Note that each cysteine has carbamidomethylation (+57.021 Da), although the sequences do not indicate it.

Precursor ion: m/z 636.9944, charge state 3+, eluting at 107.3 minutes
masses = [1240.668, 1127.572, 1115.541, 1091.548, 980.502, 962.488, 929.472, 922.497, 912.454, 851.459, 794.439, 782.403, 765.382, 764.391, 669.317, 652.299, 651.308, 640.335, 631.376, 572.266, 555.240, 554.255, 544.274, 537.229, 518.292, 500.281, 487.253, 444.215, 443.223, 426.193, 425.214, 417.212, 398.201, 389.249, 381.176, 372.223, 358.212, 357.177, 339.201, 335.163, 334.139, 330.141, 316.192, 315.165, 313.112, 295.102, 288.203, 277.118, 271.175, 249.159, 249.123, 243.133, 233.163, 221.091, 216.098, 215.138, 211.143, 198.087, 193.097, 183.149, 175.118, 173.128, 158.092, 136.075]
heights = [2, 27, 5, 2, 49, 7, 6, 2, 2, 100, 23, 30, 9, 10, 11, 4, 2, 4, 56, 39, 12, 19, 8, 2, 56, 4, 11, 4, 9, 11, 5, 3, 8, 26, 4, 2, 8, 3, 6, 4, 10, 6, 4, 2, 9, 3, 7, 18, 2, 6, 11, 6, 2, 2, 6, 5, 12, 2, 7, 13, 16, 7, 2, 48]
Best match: QSNLEPLFEGYIETLR
Certainty: high
Competing matches: none found
Mods: none; Calculated mass: 1907.9629 Da; Precursor mass error: -0.8 ppm; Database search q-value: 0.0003; Precursor neutral mass: 1907.961 Da; Order not fixed by the main ion series: Q1-S2
Peak labels:
851.459 → y7
631.376 → y5
518.292 → y4
980.502 → y8
136.075 → imm. Y
572.266 → b5
782.403 → b7
1127.572 → y9
389.249 → y3
794.439 → y6
554.255 → b5-H2O
277.118 → int(FE)
175.118 → y1
183.149 → int(PL-CO)
211.143 → int(PL)
555.240 → b5-NH3
669.317 → b6
487.253 → int(EPLF)
426.193 → b4-NH3
249.123 → int(FE-CO)
764.391 → b7-H2O
334.139 → int(FEG)
443.223 → b4
313.112 → b3-NH3
765.382 → b7-NH3
358.212 → int(PLF)
544.274 → a5
288.203 → y2
193.097 → int(GY-CO)
962.488 → y8-H2O
330.141 → b3
243.133 → int(LE)
216.098 → b2
929.472 → b8
425.214 → b4-H2O
215.138 → int(TL)
1115.541 → b10
500.281 → y4-H2O
316.192 → y5 2+
357.177 → int(NLE)
651.308 → b6-H2O
221.091 → int(GY)
372.223 → y3-NH3
271.175 → y2-NH3
315.165 → int(SNL)
158.092 → y1-NH3
198.087 → b2-H2O

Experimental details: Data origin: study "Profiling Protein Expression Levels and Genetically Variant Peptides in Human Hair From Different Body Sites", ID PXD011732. Sample species: Homo sapiens. Enzyme used for proteolysis: trypsin. Instrument: Q Exactive (fragmentation by HCD).